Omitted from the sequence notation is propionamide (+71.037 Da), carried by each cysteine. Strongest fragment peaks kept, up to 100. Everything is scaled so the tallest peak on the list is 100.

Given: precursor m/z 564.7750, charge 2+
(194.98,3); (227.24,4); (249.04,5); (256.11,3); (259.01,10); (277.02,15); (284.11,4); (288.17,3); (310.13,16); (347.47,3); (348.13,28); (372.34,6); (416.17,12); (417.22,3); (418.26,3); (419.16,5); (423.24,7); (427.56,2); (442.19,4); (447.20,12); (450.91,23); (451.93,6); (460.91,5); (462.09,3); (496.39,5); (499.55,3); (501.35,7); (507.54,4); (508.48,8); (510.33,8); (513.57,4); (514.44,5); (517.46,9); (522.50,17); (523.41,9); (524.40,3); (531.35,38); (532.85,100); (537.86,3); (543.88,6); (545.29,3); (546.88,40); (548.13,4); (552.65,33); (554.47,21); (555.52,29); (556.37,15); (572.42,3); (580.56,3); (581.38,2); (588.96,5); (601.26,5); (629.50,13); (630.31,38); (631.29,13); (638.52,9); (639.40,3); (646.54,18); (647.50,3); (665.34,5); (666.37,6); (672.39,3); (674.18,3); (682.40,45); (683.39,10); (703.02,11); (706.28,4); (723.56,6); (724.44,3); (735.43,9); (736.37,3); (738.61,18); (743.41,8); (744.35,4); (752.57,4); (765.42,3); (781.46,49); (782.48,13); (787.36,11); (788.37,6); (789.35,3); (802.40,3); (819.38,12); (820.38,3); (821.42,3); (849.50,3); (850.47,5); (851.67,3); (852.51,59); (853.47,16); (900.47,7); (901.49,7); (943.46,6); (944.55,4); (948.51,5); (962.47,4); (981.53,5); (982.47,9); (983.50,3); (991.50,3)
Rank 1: M[Oxidation]EAVQMLYK, high, 99%
Mods: oxidation on M1 | Calculated monoisotopic mass: 1127.5355 Da | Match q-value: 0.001 | Residues whose order the peaks leave open: Q5-M6
Peak assignments:
310.13 y2+
423.24 y3+
682.40 y5+
781.46 y6+
852.51 y7+
981.53 y8+
277.02 b2+
348.13 b3+
447.20 b4+
706.28 b6+
819.38 b7+
982.47 b8+
665.34 y5-NH3+
259.01 b2-H2O+
802.40 b7-NH3+
249.04 a2+
683.39 y5+ 13C
782.48 y6+ 13C
820.38 b7+ 13C
853.47 y7+ 13C
983.50 b8+ 13C

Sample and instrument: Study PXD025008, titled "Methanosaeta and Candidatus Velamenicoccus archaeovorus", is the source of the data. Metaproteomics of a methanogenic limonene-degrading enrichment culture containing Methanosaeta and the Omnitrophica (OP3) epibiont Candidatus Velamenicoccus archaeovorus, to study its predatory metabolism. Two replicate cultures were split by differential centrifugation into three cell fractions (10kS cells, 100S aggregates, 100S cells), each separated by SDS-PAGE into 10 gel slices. The sample: run type: fraction series; organism: Methanosaeta and Candidatus Velamenicoccus archaeovorus (enrichment culture); material: cells; medium: methanogenic medium with limonene as carbon source; extract: 10 000 S pellet (10kS cells); fraction: gel slice 04. The proteins had been digested by trypsin. Instrument = LTQ Orbitrap Velos; fragmentation = CID. Expect fragment mass errors of up to 0.5 m/z.